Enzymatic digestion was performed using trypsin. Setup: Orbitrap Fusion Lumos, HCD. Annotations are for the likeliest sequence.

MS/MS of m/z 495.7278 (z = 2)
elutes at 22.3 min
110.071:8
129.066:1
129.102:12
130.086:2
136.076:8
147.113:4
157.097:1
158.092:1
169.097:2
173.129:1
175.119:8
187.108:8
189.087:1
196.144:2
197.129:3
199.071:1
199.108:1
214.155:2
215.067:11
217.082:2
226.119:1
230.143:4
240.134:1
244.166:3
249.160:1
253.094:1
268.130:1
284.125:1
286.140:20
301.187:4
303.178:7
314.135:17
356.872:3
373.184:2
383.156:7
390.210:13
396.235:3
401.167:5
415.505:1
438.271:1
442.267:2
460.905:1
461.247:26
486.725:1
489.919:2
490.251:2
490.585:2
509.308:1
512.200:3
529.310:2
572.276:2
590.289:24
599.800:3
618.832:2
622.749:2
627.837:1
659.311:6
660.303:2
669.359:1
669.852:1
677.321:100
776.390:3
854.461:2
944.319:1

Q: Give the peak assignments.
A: y1 +R at 175.119, y3 +GA at 303.178, y4 +S at 390.210, y5 +A at 461.247, y6 +E at 590.289, y7 +S at 677.321, y8 +V at 776.390, b2 +[+42.0106]-GD at 215.067, b3 +V at 314.135, b4 +S at 401.167, y1-NH3 at 158.092, y4-NH3 at 373.184, y6-H2O at 572.276, y7-H2O at 659.311, b4-H2O at 383.156, b5-H2O at 512.200, a3 at 286.140, precursor-H2O++ at 486.725, GA internal at 129.066, VS-H2O internal at 169.097, VS internal at 187.108, SE-CO internal at 189.087, SE-H2O internal at 199.071, SE internal at 217.082

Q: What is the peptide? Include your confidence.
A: [+42.0106]-GDVSEASGAR (prob. 99%)

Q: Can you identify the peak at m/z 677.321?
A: The signal at m/z 677.321 is annotated y7: the last 7 residues (SEASGAR), charge 1+.

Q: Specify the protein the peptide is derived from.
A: Glyco-gag polyprotein (A0A7S8ZXA0), residues 2 to 11; number of other genes with the same peptide: 1.

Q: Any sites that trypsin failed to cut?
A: There are none.